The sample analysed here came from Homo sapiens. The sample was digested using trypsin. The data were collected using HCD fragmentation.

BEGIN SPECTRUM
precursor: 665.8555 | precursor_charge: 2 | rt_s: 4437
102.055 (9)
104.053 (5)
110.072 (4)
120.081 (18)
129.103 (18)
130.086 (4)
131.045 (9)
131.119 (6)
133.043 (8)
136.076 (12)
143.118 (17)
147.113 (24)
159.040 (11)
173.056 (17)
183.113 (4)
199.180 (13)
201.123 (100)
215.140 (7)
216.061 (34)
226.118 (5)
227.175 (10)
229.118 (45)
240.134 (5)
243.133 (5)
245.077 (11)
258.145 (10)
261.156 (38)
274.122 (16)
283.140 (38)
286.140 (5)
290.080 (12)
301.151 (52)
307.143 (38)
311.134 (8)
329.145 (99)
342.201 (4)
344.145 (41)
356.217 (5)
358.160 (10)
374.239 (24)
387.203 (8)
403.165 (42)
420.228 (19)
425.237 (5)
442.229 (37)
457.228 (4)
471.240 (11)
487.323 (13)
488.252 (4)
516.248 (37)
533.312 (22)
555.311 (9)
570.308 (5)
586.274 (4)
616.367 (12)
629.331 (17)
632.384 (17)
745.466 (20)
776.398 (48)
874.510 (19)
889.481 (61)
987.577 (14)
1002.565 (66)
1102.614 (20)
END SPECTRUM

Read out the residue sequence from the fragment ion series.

A neutral mass of 1329.696 Da follows from the precursor at m/z 665.8555 with charge 2+.

With water plus a proton (19.018) as the starting point, the y ladder from the C-terminus reads:
y1 147.113: +128.095 = K
y2 261.156: +114.043 = N
y3 374.239: +113.083 = L/I
y4 487.323: +113.084 = L/I
y5 616.367: +129.044 = E
y6 776.398: +160.031 = C(+57.02)
y7 889.481: +113.083 = L/I
y8 1002.565: +113.084 = L/I
Last y ion to MH+: 328.14 = a stretch of undetermined residues

Reading from the N-terminal end, the b series starts at a proton (1.007):
b1 159.040: +158.033 = D with the terminal +43.01
b2 216.061: +57.021 = G
b3 329.145: +113.084 = L/I
b4 442.229: +113.084 = L/I
b5 555.311: +113.082 = L/I

The matching sequence is (carb)-DGIILC(cam)ELINK, which has a calculated mass of 1329.696 Da. Caveat: nothing in these steps tells L from I.

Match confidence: 0.99
Marked peaks: E immonium = 102.055 | y1-H2O = 129.103 | y1-NH3 = 130.086 | a1 = 131.045 | C(cam) immonium = 133.043 | y1 = 147.113 | b1 = 159.040 | II-CO internal = 199.180 | EL-CO internal = 215.140 | b2 = 216.061 | II internal = 227.175 | EL internal = 243.133 | y2 = 261.156 | LC(cam) internal = 274.122 | C(cam)E internal = 290.080 | a3 = 301.151 | b3-H2O = 311.134 | b3 = 329.145 | ELI internal = 356.217 | y3 = 374.239 | ILC(cam) internal = 387.203 | LC(cam)E internal = 403.165 | b4 = 442.229 | y4 = 487.323 | ILC(cam)E internal = 516.248 | b5 = 555.311 | y5 = 616.367 | y6 = 776.398 | y7 = 889.481 | y8 = 1002.565